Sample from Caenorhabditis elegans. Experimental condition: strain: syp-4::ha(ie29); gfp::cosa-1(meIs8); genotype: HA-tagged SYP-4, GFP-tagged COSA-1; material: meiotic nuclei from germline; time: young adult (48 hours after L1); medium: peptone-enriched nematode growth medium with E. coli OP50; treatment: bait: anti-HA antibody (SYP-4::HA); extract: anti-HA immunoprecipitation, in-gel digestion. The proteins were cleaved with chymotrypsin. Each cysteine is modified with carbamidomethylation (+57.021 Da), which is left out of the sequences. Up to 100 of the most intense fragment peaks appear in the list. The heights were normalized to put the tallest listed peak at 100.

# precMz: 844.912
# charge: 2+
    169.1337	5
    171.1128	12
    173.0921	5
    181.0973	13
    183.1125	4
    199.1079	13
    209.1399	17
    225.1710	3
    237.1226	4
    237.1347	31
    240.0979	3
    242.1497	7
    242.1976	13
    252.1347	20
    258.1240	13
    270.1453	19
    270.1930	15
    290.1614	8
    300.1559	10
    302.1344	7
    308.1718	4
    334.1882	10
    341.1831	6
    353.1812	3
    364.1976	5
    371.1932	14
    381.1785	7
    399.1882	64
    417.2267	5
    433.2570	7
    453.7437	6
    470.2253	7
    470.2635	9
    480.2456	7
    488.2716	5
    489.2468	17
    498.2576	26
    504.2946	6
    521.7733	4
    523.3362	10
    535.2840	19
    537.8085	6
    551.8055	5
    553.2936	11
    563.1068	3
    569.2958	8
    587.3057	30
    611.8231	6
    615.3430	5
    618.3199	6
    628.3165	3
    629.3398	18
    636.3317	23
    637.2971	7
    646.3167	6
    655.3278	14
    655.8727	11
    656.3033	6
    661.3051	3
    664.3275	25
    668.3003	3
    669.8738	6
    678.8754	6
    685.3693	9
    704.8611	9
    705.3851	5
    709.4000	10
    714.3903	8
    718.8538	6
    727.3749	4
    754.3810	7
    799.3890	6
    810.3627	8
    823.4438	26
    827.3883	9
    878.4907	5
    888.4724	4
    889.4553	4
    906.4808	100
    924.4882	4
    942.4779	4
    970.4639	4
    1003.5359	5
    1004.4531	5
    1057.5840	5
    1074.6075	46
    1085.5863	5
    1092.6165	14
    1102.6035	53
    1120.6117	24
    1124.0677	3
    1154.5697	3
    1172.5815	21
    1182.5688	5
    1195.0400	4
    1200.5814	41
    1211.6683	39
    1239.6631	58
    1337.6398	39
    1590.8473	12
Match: RIPGVGENT[Phospho]PVHVAY
Conf.: 0.99
Chemical formula: C72H114N21O24P
Matched intensity: 38%
Bond coverage: 9 of 14
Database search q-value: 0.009
Precursor neutral mass: 1687.809 Da
Residues the ladder does not order: R1-I2, P3-V5, G6-E7, P10-V11
Peaks accounted for: 242.1976 = a2, 270.1930 = b2, 308.1718 = internal-HVA, 334.1882 = internal-PVH, 433.2570 = internal-PVHV, 453.7437 = b9-H3PO4++, 489.2468 = y4, 504.2946 = internal-PVHVA, 523.3362 = b5, 551.8055 = b11-H3PO4++, 669.8738 = b13-H3PO4++, 685.3693 = y6, 705.3851 = b14-H3PO4++, 709.4000 = b7, 718.8538 = b13++, 754.3810 = b14++, 823.4438 = b8, 906.4808 = b9-H3PO4, 1003.5359 = b10-H3PO4, 1004.4531 = b9, 1102.6035 = b11-H3PO4, 1172.5815 = a11, 1182.5688 = b11-H2O, 1200.5814 = b11, 1239.6631 = b12-H3PO4, 1337.6398 = b12